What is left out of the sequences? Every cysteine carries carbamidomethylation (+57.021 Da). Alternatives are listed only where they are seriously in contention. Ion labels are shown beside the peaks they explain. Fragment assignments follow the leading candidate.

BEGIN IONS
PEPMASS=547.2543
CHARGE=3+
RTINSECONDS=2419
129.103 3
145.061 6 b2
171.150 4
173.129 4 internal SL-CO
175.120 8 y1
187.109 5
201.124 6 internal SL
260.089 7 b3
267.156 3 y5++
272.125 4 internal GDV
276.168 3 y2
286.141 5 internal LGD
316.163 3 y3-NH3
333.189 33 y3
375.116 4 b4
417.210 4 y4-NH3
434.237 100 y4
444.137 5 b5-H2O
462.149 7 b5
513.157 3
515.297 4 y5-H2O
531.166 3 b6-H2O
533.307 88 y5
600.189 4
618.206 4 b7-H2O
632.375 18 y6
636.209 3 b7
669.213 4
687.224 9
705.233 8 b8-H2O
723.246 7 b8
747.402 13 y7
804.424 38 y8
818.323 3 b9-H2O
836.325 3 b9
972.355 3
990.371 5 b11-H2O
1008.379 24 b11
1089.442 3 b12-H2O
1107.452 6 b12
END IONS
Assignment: SGDN(deam)SSSSLGDVVTGTR
How sure: 99%
Also possible: none found
Mass error: +4.7 ppm
Backbone bonds with an ion: 14 of 16
From protein: Voltage-dependent L-type calcium channel subunit beta-1 (CACNB1, Q02641)
Protein positions: 186-202
Neutral mass: 1638.741 Da
Order not fixed by the main ion series: S1-G2

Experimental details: Species: Homo sapiens. Protease: trypsin. Fragmentation was carried out by HCD.